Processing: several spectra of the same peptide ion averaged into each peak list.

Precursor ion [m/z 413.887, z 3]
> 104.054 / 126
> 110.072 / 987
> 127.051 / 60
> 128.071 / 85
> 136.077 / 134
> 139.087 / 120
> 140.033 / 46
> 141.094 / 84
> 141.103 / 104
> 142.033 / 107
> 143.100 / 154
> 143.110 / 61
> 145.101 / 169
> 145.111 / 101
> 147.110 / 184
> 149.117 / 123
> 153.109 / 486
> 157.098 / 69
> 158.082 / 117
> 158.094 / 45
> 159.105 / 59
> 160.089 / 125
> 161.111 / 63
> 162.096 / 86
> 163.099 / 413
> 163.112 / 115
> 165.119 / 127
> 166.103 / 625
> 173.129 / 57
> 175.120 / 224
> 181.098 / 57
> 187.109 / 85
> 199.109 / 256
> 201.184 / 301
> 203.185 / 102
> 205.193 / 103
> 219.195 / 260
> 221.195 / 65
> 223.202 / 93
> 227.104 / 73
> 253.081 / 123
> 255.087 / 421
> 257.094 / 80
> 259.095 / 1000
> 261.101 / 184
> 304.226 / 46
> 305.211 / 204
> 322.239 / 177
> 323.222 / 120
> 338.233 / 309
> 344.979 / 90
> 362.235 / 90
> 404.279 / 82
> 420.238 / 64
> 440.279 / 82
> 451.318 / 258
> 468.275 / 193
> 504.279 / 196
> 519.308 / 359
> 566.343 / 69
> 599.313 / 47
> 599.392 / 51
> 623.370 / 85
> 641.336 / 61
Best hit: [iTRAQ8plex]-YMHSLER (99%)
PTMs: an iTRAQ 8-plex tag on the N-terminus; Protein: Glycine dehydrogenase (decarboxylating) (gcvP, P33195); Protein positions: 491-497; Organism: Escherichia coli; Residues the ladder does not order: S4-E6
Annotated peaks:
110.072  H immonium
175.120  y(1)
305.211  intact tag
504.279  y(4)
468.275  b(1)
136.077  Y immonium
104.054  M immonium
440.279  a(1)
641.336  y(5)
599.313  b(2)
158.094  y(1)-17

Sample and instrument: Organism(s): Escherichia coli. Precursors were fragmented using HCD.